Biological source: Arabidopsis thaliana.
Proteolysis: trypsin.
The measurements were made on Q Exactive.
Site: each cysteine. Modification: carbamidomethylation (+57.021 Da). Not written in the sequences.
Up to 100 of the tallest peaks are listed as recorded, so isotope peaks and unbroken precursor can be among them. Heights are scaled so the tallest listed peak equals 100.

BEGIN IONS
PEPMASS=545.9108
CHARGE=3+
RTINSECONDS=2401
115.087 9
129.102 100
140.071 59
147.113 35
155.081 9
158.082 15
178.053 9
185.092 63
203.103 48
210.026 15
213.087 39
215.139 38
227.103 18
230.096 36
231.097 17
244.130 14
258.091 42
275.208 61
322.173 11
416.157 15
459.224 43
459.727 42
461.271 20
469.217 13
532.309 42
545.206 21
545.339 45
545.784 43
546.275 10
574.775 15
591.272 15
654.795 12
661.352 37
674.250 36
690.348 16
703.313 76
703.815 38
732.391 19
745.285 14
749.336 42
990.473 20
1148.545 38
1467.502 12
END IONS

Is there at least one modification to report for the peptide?
No modifications to list.

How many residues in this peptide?
It has 15 residues.

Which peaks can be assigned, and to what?
y1+ (147.113), y2+ (275.208), y4+ (461.271), y5+ (532.309), y6+ (661.352), y7+ (732.391), y9+ (990.473), y11+ (1148.545), y11++ (574.775), y12++ (654.795), y13++ (703.313), y13+++ (469.217), y1-H2O+ (129.102), y6-H2O++ (322.173), b2-H2O+ (213.087), a2+ (203.103), int(PC-CO) (230.096), int(DK) (244.130), int(PC) (258.091), int(PCSA) (416.157), int(PCSAE) (545.206), y13++ 13C (703.815)

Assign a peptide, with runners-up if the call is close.
#1 ETPCSAEEAEAADKK | almost certain